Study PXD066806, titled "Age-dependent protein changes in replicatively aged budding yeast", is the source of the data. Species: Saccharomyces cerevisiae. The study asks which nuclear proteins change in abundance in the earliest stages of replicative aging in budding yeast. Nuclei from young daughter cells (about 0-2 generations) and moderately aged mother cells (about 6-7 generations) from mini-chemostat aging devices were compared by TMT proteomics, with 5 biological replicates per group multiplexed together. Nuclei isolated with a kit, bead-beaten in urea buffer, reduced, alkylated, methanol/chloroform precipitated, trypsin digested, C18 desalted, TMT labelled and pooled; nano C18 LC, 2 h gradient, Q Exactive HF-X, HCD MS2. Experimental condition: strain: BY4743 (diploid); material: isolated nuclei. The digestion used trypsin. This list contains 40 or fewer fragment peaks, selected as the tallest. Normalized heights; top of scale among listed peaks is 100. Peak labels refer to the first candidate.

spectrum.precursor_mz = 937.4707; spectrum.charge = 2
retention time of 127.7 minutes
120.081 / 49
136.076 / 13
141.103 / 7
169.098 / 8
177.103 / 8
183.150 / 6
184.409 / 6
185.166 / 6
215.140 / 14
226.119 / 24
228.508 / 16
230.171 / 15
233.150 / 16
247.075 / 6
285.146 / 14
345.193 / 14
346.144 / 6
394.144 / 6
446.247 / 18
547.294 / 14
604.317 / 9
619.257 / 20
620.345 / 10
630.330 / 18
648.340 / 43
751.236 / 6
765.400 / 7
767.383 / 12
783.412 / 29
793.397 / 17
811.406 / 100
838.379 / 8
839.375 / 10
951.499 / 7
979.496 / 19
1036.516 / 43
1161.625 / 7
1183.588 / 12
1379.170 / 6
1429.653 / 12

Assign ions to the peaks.
233.150 -> y2+ +TL | 446.247 -> b2+ +(+229.16)-TD | 547.294 -> b3+ +T | 648.340 -> b4+ +T | 811.406 -> b5+ +Y | 979.496 -> b7+ +PA | 1036.516 -> b8+ +G | 1183.588 -> b9+ +F | 1429.653 -> b11+ +MD | 215.140 -> y2-H2O+ | 630.330 -> b4-H2O+ | 793.397 -> b5-H2O+ | 620.345 -> a4+ | 783.412 -> a5+ | 951.499 -> a7+ | 141.103 -> int PA-CO | 169.098 -> int PA | 226.119 -> int PAG | 247.075 -> int MD | 346.144 -> int MDV | 394.144 -> int FMD | 619.257 -> int PAGFMD | 120.081 -> immonium F | 136.076 -> immonium Y | 230.171 -> cleaved tag

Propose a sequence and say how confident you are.
(+229.16)-TDTTYPAGFMDVITL (confidence 0.99)

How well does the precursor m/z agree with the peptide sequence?
Calculation gives m/z 937.4764, hence an error of -6.1 ppm.

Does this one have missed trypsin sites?
Zero.

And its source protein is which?
Small ribosomal subunit protein eS4B (RPS4B, P0CX36), residues 78 to 92.